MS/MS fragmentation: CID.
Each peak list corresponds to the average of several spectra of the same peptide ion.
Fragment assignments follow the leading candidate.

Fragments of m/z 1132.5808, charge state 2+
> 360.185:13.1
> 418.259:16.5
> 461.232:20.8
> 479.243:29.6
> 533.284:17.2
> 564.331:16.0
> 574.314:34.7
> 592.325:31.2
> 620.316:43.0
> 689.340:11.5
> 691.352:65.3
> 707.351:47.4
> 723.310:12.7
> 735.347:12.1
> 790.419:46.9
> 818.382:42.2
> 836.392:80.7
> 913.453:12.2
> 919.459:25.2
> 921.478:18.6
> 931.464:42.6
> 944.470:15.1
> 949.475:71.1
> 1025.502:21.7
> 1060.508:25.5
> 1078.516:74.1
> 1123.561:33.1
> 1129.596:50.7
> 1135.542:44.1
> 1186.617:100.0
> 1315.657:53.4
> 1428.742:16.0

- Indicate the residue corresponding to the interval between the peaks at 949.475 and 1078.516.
  The spacing comes out at 129.041. That corresponds to glutamate (E), residue mass 129.043.

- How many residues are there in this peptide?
  Number of residues: 21.

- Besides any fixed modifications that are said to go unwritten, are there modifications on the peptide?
  No, nothing to report.

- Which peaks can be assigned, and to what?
  - y(4), 418.259
- y(5) +D, 533.284
- y(6) +S, 620.316
- y(7) +A, 691.352
- y(8) +V, 790.419
- y(9) +E, 919.459
- y(11) +PL, 1129.596
- y(12) +G, 1186.617
- y(13) +E, 1315.657
- y(14) +I, 1428.742
- y(19)²⁺, 1025.502
- b(4), 479.243
- b(5) +L, 592.325
- b(6) +D, 707.351
- b(7) +E, 836.392
- b(8) +I, 949.475
- b(9) +E, 1078.516
- b(10) +G, 1135.542
- b(3)-H2O, 360.185
- b(4)-H2O, 461.232
- b(5)-H2O, 574.314
- b(6)-H2O, 689.340
- b(7)-H2O, 818.382
- b(8)-H2O, 931.464
- b(9)-H2O, 1060.508
- a(5), 564.331
- a(8), 921.478
- precursor-H2O²⁺, 1123.561

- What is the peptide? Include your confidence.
  LTYTLDEIEGPLEVASDGTLK
Probability: 99%
Alternative assignments: n/a

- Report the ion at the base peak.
  You are looking at y(12) at m/z 1186.617, which corresponds to the last 12 residues (GPLEVASDGTLK), charge 1+.

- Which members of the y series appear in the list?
  y4, y5, y6, y7, y8, y9, y11, y12, y13, y14 and y19.

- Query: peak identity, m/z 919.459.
  The signal at m/z 919.459 is annotated y(9): the last 9 residues (EVASDGTLK), charge 1+.

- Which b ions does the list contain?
  b4, b5, b6, b7, b8, b9 and b10.